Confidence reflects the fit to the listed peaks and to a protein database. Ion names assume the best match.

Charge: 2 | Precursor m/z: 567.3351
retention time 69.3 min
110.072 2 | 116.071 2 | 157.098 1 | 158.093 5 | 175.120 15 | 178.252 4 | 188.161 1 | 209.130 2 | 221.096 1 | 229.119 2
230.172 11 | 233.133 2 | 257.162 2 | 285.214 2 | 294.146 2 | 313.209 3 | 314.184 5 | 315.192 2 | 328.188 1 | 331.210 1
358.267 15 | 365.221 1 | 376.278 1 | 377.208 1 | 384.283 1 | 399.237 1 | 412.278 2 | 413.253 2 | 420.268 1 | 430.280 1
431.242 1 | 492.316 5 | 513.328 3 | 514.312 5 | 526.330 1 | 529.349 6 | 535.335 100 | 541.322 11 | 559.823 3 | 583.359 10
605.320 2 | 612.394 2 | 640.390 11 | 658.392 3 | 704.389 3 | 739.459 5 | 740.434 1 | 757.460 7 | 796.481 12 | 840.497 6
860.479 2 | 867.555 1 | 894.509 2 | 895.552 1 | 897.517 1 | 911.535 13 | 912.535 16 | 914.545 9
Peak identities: 175.120 [y1 +R]; 331.210 [y3 +GV]; 430.280 [y4 +V]; 529.349 [y5 +V]; 658.392 [y6 +E]; 757.460 [y7 +V]; 377.208 [b1 +(+229.16)-M(+15.99)]; 605.320 [b3 +VE]; 704.389 [b4 +V]; 860.479 [b6 +VG]; 158.093 [y1-NH3]; 257.162 [y2-NH3]; 314.184 [y3-NH3]; 413.253 [y4-NH3]; 740.434 [y7-NH3]; 412.278 [b2-CH4SO]; 541.322 [b3-CH4SO]; 640.390 [b4-CH4SO]; 739.459 [b5-CH4SO]; 796.481 [b6-CH4SO]; 895.552 [b7-CH4SO]; 535.335 [precursor-CH4SO²⁺]; 328.188 [internal VEV]; 230.172 [cleaved tag]
Proposed peptides:
* (+229.16)-M(+15.99)VEVVGVR (99%)
Theoretical neutral mass: 1132.6477 Da
Protein match: PSP1 domain protein (Dhaf_0062, B8FY26)
Position in protein: 1-8
Taxon: Desulfitobacterium hafniense
Observed mass: 1132.656 Da
Stretches of unproven order: none

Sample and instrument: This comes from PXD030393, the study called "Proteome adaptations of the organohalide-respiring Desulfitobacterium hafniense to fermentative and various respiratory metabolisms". Sample species: Desulfitobacterium hafniense DCB-2. Sample conditions: strain: DCB-2; material: cells; extract: OFF-Gel peptide fraction; fraction: 08. The digestion used trypsin. The instrument was Orbitrap Fusion Lumos, and the fragmentation method was HCD.